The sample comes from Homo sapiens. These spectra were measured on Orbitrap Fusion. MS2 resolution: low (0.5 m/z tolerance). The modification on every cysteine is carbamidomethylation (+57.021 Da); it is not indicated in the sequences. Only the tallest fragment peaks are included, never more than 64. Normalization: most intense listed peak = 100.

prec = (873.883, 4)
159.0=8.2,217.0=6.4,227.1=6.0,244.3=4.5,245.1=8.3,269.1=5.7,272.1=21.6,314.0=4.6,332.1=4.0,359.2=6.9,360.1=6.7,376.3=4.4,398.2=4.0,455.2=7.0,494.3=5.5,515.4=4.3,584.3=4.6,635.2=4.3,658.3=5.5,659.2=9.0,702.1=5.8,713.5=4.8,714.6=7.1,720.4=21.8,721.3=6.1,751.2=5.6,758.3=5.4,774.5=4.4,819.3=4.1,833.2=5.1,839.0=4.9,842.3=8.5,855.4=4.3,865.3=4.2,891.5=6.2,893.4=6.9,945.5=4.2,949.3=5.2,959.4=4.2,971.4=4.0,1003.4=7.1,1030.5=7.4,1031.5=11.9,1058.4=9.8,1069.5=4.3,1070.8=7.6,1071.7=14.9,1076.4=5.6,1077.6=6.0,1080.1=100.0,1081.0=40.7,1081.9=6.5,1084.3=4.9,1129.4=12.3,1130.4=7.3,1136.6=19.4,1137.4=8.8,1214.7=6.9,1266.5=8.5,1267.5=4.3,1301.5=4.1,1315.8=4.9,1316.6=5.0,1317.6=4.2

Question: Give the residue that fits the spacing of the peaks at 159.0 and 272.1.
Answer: Measured gap 113.1 versus residue mass 113.1: a match to leucine or isoleucine (L/I).

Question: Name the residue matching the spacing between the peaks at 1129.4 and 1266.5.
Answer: The interval measures 137.1 and matches histidine (H), residue mass 137.1.

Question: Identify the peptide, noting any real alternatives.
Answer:
- SALMDESEDSGVIPGSHSENALHASEEEEGEGGK(+8) | 99%

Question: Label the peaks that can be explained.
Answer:
| m/z | ion |
|---|---|
| 159.0 | b2 |
| 269.1 | y3 |
| 272.1 | b3 |
| 398.2 | y4 |
| 455.2 | y5 |
| 584.3 | y6 |
| 720.4 | y21^3 |
| 842.3 | y8 |
| 959.4 | y18^2 |
| 971.4 | y9 |
| 1031.5 | y20^2 |
| 1058.4 | y10 |
| 1071.7 | y21-NH3^2 |
| 1080.1 | y21^2 |
| 1129.4 | y11 |
| 1130.4 | y11 isotope |
| 1136.6 | y22^2 |
| 1214.7 | y24^2 |
| 1266.5 | y12 |
| 1267.5 | y12 isotope |
| 1316.6 | b13-H2O |
| 1317.6 | b13-H2O isotope |

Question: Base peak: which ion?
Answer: The peak at m/z 1080.1 comes from y21^2, that is, the last 21 residues (PGSHSENALHASEEEEGEGGK), charge 2+.